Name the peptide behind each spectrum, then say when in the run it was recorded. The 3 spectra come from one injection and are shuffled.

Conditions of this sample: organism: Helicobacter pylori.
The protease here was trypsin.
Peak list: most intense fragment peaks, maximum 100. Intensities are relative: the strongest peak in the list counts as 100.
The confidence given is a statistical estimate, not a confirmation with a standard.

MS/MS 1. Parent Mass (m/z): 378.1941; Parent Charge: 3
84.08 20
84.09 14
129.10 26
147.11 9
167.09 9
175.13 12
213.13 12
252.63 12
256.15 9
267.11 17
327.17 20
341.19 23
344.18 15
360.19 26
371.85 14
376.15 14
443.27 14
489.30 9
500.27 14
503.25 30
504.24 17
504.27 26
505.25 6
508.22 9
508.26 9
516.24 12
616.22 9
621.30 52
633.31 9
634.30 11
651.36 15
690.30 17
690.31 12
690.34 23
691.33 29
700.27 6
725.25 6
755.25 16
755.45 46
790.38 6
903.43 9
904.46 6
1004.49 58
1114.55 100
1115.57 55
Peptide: KTGGVGEYH(cam)K
P(correct): 90%
Fragment assignments:
1004.49 y9+
129.10 y1-H2O+
504.27 y3+
341.19 y2+
84.08 imm. K-NH3
327.17 b4-NH3+
443.27 b5+
500.27 b6+
690.31 y5+
252.63 y3++
213.13 b2-NH3+
147.11 y1+
633.31 y4+
903.43 y8+
Elution time: 60.5 minutes

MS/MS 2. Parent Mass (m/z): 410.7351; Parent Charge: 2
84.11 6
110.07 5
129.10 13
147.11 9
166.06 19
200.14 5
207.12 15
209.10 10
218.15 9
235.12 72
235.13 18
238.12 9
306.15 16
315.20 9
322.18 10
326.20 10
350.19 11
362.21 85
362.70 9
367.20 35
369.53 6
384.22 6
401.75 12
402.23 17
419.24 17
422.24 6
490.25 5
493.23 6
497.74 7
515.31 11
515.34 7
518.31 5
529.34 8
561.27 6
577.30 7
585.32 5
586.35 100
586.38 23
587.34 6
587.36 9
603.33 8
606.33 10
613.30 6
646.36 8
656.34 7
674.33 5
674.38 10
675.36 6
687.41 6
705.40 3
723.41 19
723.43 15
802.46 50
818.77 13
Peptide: PHALPSAK
P(correct): 98%
Fragment assignments:
586.35 y6+
362.21 y7++
235.12 b2+
723.41 y7+
402.23 y4+
419.24 b4+
306.15 b3+
207.12 a2+
515.31 y5+
322.18 HAL internal
674.38 b7+
218.15 y2+
147.11 y1+
603.33 b6+
646.36 a7+
656.34 b7-H2O+
384.22 y4-H2O+
585.32 b6-H2O+
110.07 imm. H
705.40 y7-H2O+
Elution time: 71.4 minutes

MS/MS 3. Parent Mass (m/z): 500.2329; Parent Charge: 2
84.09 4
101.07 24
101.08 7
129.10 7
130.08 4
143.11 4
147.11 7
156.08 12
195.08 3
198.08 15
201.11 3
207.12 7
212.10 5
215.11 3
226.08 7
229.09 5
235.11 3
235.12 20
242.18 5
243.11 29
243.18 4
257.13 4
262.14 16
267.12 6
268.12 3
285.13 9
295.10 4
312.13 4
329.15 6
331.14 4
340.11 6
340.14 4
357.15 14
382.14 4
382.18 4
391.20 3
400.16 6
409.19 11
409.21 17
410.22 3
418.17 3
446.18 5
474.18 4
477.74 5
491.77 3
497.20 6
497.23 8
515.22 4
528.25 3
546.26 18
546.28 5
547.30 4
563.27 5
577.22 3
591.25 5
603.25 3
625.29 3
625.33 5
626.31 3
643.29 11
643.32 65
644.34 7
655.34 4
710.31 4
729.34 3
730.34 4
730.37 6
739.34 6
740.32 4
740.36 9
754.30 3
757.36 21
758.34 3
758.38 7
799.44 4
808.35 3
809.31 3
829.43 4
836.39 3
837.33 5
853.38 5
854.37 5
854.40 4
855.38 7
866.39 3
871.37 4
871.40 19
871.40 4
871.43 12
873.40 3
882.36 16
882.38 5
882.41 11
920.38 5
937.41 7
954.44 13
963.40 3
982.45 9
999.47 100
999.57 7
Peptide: (cam)-ANNPHFDK
P(correct): 85%
Alternatives: none of these, probability 15%
Fragment assignments:
643.32 y5+
243.11 b2+
101.07 a1+
757.36 y6+
546.26 y4+
409.21 y3+
262.14 y2+
357.15 b3+
129.10 y1-H2O+
147.11 y1+
226.08 b2-NH3+
400.16 HFD internal
739.34 y6-H2O+
329.15 a3+
854.37 y7-NH3+
591.25 b5+
853.38 y7-H2O+
871.40 y7+
740.32 y6-NH3+
215.11 a2+
391.20 y3-H2O+
418.17 b7-H2O++
528.25 y4-H2O+
Elution time: 71.8 minutes